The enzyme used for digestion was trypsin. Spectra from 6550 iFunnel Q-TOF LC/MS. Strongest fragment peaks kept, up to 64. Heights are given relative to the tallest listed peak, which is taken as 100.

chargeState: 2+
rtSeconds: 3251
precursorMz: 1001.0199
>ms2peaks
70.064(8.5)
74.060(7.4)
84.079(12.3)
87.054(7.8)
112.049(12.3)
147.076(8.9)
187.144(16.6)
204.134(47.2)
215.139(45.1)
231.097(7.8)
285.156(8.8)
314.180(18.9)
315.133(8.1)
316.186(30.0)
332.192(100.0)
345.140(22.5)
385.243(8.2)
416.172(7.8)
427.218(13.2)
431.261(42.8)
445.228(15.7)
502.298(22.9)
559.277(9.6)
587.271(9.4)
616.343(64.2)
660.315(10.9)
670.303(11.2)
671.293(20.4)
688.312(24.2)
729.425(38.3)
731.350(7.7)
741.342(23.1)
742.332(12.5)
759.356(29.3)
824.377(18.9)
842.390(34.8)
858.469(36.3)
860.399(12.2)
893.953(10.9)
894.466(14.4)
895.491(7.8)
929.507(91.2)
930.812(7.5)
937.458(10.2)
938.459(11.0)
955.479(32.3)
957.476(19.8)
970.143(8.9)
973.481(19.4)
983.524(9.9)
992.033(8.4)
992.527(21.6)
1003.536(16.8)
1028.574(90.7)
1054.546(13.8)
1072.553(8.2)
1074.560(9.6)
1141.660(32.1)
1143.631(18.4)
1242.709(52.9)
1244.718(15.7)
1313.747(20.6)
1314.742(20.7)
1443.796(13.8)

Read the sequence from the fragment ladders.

Precursor record: m/z 1001.0199 | charge 2+ | neutral mass 2000.025 Da.

y series | from C-terminus | start H2O + H+ (19.018):
y2 204.134: +185.116 = possibly G + K
y3 332.192: +128.058 = Q
y4 431.261: +99.069 = V
y5 502.298: +71.037 = A
y6 616.343: +114.045 = N
y7 729.425: +113.082 = L/I
y8 858.469: +129.044 = E
y9 929.507: +71.038 = A
y10 1028.574: +99.067 = V
y11 1141.660: +113.086 = L/I
y12 1242.709: +101.049 = T
y13 1313.747: +71.038 = A
Taking the last y ion from MH+ leaves 687.29 = residues left unassigned

b series from the N-terminal end, starting value H+ (1.007):
b2 215.139: +214.132 = possibly L/I + T
b3 316.186: +101.047 = T
b4 445.228: +129.042 = E
b5 559.277: +114.049 = N
b6 688.312: +129.035 = E
b7 759.356: +71.044 = A
b8 860.399: +101.043 = T
b9 973.481: +113.082 = L/I
b10 1072.553: +99.072 = V

Result: [gap 214.132]TENEATLVAELNAVQ[gap 185.116], incomplete where a mass is shown. I and L are not distinguished.

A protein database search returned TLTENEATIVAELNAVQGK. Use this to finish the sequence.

214.132 = TL (calculated 214.132)
185.116 = GK (calculated 185.116)
Total: 2000.043 Da calculated, 2000.025 Da from the precursor.

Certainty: almost certain, 99%
Peaks accounted for: 204.134 (y2), 332.192 (y3), 431.261 (y4), 502.298 (y5), 616.343 (y6), 729.425 (y7), 858.469 (y8), 929.507 (y9), 1028.574 (y10), 1141.660 (y11), 1242.709 (y12), 1313.747 (y13), 893.953 (y17(2+)), 215.139 (b2), 316.186 (b3), 445.228 (b4), 559.277 (b5), 688.312 (b6), 759.356 (b7), 860.399 (b8), 973.481 (b9), 1072.553 (b10), 427.218 (b4-18), 670.303 (b6-18), 671.293 (b6-17), 741.342 (b7-18), 742.332 (b7-17), 842.390 (b8-18), 955.479 (b9-18), 1054.546 (b10-18), 74.060 (a1), 187.144 (a2), 992.033 (precursor-18(2+)), 992.527 (precursor-17(2+)), 231.097 (int TE), 285.156 (int NAV), 315.133 (int NEA), 345.140 (int TEN), 385.243 (int ATIV), 84.079 (imm K-17), 1314.742 (y13+i)